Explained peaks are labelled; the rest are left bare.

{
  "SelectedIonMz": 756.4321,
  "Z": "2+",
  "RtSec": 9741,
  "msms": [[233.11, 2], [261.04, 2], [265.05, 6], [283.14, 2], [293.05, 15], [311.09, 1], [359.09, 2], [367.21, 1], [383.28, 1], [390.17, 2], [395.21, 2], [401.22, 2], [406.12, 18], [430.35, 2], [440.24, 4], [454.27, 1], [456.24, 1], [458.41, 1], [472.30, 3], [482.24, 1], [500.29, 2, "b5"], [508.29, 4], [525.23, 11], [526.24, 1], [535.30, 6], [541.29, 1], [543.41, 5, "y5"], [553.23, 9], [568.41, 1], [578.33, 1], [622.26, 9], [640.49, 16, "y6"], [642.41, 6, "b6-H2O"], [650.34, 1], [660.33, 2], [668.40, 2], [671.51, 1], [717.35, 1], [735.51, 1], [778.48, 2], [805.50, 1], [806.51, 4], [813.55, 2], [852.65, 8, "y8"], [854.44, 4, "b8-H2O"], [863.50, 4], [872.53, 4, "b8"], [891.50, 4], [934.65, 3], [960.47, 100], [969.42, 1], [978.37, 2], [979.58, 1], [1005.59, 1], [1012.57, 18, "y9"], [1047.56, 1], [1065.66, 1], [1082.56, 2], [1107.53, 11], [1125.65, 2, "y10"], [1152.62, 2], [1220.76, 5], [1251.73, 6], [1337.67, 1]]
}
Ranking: {"VADTIC(cam)VIPAALLR": "90%"}
Molecular formula: C67H118N18O19S
Calculated monoisotopic mass: 1510.8541 Da
Share of listed intensity explained: 19%
Backbone bonds with an ion: 5 of 13
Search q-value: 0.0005
Neutral mass: 1510.850 Da

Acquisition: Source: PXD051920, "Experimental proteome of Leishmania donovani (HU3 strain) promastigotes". Sample species: Leishmania donovani. Sample conditions: strain: HU3; material: promastigote cells; time: mid-logarithmic growth phase; medium: RPMI with 10% fetal bovine serum and hemin. Digestion was done with trypsin. Instrument: LTQ Orbitrap Velos. Fragment masses are of low resolution, good to about 0.5 m/z.